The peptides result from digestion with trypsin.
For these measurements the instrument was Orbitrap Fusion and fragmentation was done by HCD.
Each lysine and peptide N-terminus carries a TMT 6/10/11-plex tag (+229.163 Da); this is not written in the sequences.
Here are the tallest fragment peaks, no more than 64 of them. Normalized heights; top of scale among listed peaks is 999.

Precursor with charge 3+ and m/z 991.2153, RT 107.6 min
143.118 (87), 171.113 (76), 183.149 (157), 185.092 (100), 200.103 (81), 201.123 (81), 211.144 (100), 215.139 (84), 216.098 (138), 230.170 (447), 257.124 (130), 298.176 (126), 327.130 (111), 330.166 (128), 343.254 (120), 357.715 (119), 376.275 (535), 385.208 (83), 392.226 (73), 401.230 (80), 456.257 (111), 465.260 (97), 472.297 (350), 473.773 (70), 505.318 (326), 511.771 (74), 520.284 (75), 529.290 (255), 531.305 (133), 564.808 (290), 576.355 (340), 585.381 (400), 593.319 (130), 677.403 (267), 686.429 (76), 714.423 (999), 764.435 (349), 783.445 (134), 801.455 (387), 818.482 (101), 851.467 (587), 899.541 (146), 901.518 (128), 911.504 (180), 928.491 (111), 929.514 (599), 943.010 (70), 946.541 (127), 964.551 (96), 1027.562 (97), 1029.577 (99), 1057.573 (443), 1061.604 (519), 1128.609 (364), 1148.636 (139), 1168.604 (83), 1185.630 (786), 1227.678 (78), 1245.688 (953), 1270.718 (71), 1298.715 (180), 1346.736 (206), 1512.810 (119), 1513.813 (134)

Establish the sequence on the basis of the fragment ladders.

The precursor appears at m/z 991.2153 with charge 3+; its neutral mass is 2970.624 Da.

In the y series, reading runs from the C-terminus and begins at water plus a proton (19.018):
y1 376.275: +357.257 = K(+229.16)
y2 505.318: +129.043 = E
y3 576.355: +71.037 = A
y4 677.403: +101.048 = T
y5 764.435: +87.032 = S
y6 851.467: +87.032 = S
y7 964.551: +113.084 = L/I
y8 1061.604: +97.053 = P
y9 1148.636: +87.032 = S
y10 1245.688: +97.052 = P
y11 1346.736: +101.048 = T
Going from the last y ion to the whole peptide (MH+): 1624.90 = unidentified residues

Beginning at a proton (1.007), read the b ions from the N-terminus:
b1 343.254: +342.247 = L/I with the terminal +229.16
b2 472.297: +129.043 = E
b3 585.381: +113.084 = L/I
b4 714.423: +129.042 = E
b5 801.455: +87.032 = S
b6 929.514: +128.059 = Q
b7 1057.573: +128.059 = Q
b8 1128.609: +71.036 = A
b9 1185.630: +57.021 = G
b10 1298.715: +113.085 = L/I
b12 1512.810: +214.095 = a gap, perhaps D + V

Joining the ladders at b 1512.810 and y 1346.736: 113.09 = L/I

Reading, N- to C-terminus: LELESQQAGL<gap 214.095>LTPSPLSSTAEK (unresolved stretches are given as masses). L stands for leucine or isoleucine, which have the same mass.

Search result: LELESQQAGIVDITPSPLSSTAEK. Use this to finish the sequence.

VD accounts for the 214.095 gap (calc. 214.095).
Total: 2970.617 Da calculated, 2970.624 Da from the precursor.

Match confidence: 99%
Ions assigned: 143.12 internal GI-CO, 171.11 internal GI, 183.15 internal PL-CO, 185.09 internal PS, 200.10 internal QA, 201.12 internal LS, 211.14 internal PL, 215.14 internal IT, 216.10 internal SQ, 230.17 intact tag, 257.12 internal QQ, 298.18 internal SPL, 330.17 internal LES, 343.25 b1, 376.28 y1, 385.21 internal GIVD, 472.30 b2, 473.77 y7-H2O++, 505.32 y2, 531.31 y8++, 576.36 y3, 585.38 b3, 677.40 y4, 686.43 a4, 714.42 b4, 764.44 y5, 783.45 b5-H2O, 801.46 b5, 851.47 y6, 901.52 a6, 911.50 b6-H2O, 929.51 b6, 946.54 y7-H2O, 964.55 y7, 1029.58 a7, 1057.57 b7, 1061.60 y8, 1128.61 b8, 1148.64 y9, 1168.60 b9-NH3, 1185.63 b9, 1227.68 y10-H2O, 1245.69 y10, 1270.72 a10, 1298.72 b10, 1346.74 y11, 1512.81 b12, 1513.81 b12 isotope